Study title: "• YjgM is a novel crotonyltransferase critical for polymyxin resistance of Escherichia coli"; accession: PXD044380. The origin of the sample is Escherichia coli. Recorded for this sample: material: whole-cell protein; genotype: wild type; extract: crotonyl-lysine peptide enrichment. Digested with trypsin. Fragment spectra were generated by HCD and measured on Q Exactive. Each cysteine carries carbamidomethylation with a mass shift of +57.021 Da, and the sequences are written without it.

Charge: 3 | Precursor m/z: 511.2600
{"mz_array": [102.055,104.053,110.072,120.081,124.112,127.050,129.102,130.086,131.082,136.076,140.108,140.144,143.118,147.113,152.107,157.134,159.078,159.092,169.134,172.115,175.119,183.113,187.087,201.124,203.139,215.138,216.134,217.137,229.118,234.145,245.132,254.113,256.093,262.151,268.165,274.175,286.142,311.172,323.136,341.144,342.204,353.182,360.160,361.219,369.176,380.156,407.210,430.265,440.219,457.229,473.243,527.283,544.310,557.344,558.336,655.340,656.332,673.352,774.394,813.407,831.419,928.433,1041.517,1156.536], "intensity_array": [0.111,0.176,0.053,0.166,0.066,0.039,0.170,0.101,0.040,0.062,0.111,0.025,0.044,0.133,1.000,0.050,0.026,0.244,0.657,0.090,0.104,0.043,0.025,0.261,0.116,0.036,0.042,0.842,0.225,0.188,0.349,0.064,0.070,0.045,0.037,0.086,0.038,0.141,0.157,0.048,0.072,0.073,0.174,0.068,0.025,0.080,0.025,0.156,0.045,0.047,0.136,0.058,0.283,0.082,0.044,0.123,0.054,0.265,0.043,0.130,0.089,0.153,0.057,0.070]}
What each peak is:
147.113 → y1 +K
234.145 → y2 +S
430.265 → y3 +K(cr)
544.310 → y4 +N
673.352 → y5 +E
774.394 → y6 +T
831.419 → y7 +G
245.132 → b2 +IM
473.243 → b4 +ID
129.102 → y1-H2O
130.086 → y1-NH3
216.134 → y2-H2O
527.283 → y4-NH3
655.340 → y5-H2O
813.407 → y7-H2O
407.210 → y7-H2O++
928.433 → y8-H2O
1041.517 → y9-H2O
217.137 → a2
201.124 → int. ID-CO
229.118 → int. ID
286.142 → int. LDG
311.172 → int. NK(cr)
342.204 → int. IDL
360.160 → int. MID
457.229 → int. IDLD
102.055 → immonium E
104.053 → immonium M
Proposed peptide: IMIDLDGTENK(cr)SK
Assignment confidence: confident, 99%
Mods: crotonylation on K11 | Formula: C65H110N16O24S | Intensity explained: 53% | Cleavages seen: 9 of 12 | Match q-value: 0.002 | Protein: Enolase (eno, P0A6Q1) | Position in protein: 93-105 | Organism: Escherichia coli